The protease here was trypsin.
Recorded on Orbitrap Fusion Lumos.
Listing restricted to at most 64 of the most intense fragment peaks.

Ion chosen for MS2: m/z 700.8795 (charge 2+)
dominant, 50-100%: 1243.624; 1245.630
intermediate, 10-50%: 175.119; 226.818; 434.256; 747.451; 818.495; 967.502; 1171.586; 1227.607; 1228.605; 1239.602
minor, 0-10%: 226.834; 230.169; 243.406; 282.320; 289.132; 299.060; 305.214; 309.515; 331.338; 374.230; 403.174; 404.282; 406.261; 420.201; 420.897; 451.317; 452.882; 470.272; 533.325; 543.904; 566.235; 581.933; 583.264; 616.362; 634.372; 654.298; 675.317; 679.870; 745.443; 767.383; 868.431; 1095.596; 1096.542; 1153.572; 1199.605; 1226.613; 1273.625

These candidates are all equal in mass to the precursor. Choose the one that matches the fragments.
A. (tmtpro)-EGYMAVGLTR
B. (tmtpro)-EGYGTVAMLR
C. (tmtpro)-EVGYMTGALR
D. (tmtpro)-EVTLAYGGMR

Answer: D

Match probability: 99%
Identified fragments:
- y1, 175.119
- y4, 420.201
- y5, 583.264
- y6, 654.298
- y7, 767.383
- y8, 868.431
- y9, 967.502
- b1, 434.256
- b2, 533.325
- b3, 634.372
- b4, 747.451
- b5, 818.495
- b8, 1095.596
- y2-NH3, 289.132
- y4-NH3, 403.174
- y5-NH3, 566.235
- b3-H2O, 616.362
- a1, 406.261
- whole tag, 305.214